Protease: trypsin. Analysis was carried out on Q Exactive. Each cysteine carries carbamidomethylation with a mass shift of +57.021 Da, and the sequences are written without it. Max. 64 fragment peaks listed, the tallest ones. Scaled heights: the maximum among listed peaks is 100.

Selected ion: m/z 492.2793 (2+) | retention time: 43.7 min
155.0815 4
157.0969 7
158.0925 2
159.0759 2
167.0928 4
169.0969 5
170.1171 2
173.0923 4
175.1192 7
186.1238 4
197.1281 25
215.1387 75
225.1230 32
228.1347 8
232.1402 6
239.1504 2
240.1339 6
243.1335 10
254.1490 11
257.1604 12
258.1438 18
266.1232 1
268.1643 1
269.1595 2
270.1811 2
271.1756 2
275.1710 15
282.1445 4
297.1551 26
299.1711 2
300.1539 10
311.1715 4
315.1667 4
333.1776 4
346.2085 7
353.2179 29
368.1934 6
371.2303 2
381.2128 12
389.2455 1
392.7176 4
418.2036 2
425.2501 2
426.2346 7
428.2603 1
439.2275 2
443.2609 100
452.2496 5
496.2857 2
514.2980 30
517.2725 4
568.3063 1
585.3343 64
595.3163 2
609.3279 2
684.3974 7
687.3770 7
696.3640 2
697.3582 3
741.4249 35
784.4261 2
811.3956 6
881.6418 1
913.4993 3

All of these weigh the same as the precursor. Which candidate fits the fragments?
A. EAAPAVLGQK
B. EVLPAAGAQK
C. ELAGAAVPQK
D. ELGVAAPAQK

(D)
b and y ions matched: 1 for A, 2 for B, 3 for C and 9 for D.

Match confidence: almost certain, 99%
Identified fragments: y4 443.2609; a2 215.1387; y6 585.3343; y8 741.4249; b2-H2O 225.1230; y5 514.2980; internal-PAQ 297.1551; y2-NH3 258.1438; y2 275.1710; b4-H2O 381.2128; y2-H2O 257.1604; b3 300.1539; b2 243.1335; internal-GVA 228.1347; y3 346.2085; internal-GV 157.0969; y7 684.3974; y4-NH3 426.2346; internal-AAP 240.1339; internal-APAQ 368.1934; internal-AP 169.0969; b5-H2O 452.2496; b3-H2O 282.1445; internal-AAPA 311.1715; y4-H2O 425.2501; internal-LGV 270.1811; internal-GVAA 299.1711; y6-NH3 568.3063
Likely co-fragmented peptide: EAPGLVADGR (2+, m/z 492.76): y1 175.1192; y2 232.1402; y4 418.2036; y5 517.2725; y7 687.3770; y8 784.4261